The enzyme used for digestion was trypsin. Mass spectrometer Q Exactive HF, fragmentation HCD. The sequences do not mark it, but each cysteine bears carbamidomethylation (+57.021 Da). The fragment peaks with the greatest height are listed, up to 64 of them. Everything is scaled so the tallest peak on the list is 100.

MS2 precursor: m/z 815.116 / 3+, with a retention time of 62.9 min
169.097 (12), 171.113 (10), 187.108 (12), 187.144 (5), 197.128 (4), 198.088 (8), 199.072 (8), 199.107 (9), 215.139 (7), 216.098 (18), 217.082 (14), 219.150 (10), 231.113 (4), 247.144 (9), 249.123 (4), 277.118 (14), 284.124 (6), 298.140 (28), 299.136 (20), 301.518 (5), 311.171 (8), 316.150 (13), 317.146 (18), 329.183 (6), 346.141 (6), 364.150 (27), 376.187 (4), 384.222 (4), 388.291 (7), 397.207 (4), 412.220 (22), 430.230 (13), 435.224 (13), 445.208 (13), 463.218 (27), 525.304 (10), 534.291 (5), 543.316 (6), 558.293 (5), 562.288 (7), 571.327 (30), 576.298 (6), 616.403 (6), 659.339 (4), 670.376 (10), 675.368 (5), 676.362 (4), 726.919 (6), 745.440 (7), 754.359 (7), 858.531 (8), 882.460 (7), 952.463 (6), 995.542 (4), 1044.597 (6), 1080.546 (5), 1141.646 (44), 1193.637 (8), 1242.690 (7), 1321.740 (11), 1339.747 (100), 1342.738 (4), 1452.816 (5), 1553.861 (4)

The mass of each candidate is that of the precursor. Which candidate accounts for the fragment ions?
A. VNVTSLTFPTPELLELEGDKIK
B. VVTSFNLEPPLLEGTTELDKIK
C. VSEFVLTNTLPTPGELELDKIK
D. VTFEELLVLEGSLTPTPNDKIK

(C)

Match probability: 99%
What each peak is: 169.097 -> b2-H2O, 171.113 -> int(PT-CO), 187.108 -> b2, 187.144 -> int(LT-CO), 197.128 -> int(LT-H2O), 198.088 -> int(TN-H2O), 199.072 -> int(SE-H2O), 199.107 -> int(PT), 215.139 -> int(LT), 216.098 -> int(TN), 217.082 -> int(SE), 219.150 -> int(FV-CO), 247.144 -> int(FV), 249.123 -> int(EF-CO), 277.118 -> int(EF), 284.124 -> int(PGE), 298.140 -> b3-H2O, 299.136 -> int(TNT-H2O), 311.171 -> int(LTN-H2O), 316.150 -> b3, 317.146 -> int(TNT), 329.183 -> int(LTN), 346.141 -> int(SEF-H2O), 364.150 -> int(SEF), 376.187 -> int(EFV), 388.291 -> y3, 397.207 -> int(PGEL), 430.230 -> int(LTNT), 435.224 -> a4, 445.208 -> b4-H2O, 463.218 -> b4, 534.291 -> a5, 562.288 -> b5, 571.327 -> y10++, 616.403 -> y5, 670.376 -> y12++, 675.368 -> b6, 726.919 -> y13++, 745.440 -> y6, 858.531 -> y7, 1044.597 -> y9, 1141.646 -> y10, 1242.690 -> y11, 1321.740 -> y12-H2O, 1339.747 -> y12, 1452.816 -> y13, 1553.861 -> y14